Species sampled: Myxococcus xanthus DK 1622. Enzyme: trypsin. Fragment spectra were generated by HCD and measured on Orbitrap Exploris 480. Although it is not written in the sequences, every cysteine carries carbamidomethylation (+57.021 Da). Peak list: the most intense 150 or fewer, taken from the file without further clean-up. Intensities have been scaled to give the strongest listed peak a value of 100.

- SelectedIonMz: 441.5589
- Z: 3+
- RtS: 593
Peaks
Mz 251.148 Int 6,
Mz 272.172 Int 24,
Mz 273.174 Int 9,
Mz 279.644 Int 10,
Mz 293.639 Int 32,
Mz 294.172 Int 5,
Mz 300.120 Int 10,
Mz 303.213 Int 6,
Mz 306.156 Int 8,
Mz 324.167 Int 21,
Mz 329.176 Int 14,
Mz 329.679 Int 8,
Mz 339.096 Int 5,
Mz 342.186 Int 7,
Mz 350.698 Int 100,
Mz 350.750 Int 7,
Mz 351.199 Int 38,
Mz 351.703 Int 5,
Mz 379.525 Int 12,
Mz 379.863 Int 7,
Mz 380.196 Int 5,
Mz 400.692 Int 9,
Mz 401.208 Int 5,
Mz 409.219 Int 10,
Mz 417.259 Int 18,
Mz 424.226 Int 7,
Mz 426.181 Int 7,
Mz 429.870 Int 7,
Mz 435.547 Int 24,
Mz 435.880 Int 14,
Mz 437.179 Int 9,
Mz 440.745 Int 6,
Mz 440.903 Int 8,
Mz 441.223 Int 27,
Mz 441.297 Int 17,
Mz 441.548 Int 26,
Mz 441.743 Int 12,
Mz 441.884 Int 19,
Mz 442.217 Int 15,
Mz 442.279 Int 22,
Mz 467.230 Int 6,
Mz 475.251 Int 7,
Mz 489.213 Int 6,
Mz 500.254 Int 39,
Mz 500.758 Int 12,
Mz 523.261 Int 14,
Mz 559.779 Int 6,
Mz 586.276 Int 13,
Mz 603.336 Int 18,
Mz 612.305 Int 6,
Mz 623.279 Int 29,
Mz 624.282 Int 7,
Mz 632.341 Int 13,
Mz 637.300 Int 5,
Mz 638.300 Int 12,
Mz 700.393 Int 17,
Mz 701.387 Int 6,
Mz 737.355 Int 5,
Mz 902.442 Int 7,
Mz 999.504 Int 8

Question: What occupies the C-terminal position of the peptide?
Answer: Arginine, i.e. R.

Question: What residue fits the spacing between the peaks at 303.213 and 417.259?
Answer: The step is 114.046; asparagine (N) has residue mass 114.043 and matches it.

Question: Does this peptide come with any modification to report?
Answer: No, nothing to report.

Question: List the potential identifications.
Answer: VSHPSDPWNKR [0.99]

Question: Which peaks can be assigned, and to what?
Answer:
| m/z | ion |
|---|---|
| 300.120 | PSD internal |
| 303.213 | y2 |
| 306.156 | b3-H2O |
| 324.167 | b3 |
| 342.186 | y5-NH3^2 |
| 350.698 | y5^2 |
| 351.199 | y5^2 13C |
| 351.703 | y5^2 13C2 |
| 379.525 | y9^3 |
| 379.863 | y9^3 13C |
| 380.196 | y9^3 13C2 |
| 417.259 | y3 |
| 435.547 | parent-H2O^3 |
| 435.880 | parent-H2O^3 13C |
| 437.179 | HPSD internal |
| 500.254 | y8^2 |
| 500.758 | y8^2 13C |
| 559.779 | y9-H2O^2 |
| 603.336 | y4 |
| 612.305 | y10^2 |
| 623.279 | b6 |
| 624.282 | b6 13C |
| 700.393 | y5 |
| 902.442 | y7 |
| 999.504 | y8 |